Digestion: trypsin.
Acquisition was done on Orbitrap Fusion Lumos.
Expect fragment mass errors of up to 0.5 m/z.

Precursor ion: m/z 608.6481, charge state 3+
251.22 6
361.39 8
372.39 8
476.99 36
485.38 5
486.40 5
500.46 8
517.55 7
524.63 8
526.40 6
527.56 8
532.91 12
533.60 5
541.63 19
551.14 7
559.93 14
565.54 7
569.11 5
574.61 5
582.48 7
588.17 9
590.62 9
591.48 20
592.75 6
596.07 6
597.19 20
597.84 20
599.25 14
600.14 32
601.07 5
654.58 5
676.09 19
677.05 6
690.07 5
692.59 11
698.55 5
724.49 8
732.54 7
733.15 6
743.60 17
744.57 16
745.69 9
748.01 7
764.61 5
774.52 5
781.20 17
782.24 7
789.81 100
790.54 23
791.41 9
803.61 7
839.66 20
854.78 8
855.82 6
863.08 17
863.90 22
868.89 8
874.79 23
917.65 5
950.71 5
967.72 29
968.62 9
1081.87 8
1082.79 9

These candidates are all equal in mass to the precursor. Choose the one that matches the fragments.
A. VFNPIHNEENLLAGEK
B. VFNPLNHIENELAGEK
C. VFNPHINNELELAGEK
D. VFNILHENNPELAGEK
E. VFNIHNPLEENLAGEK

Candidate D, VFNILHENNPELAGEK. Matches (b and y ions) = 11 for A, 9 for B, 9 for C, 17 for D and 11 for E.

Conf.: confident
Fragment ions: 372.39 -> y7++ | 486.40 -> y9++ | 541.63 -> b9++ or y10-H2O++ | 654.58 -> b11++ | 676.09 -> y12++ | 724.49 -> b6 | 732.54 -> y13++ | 743.60 -> y7 | 789.81 -> y14++ | 839.66 -> b15++ | 863.08 -> y15++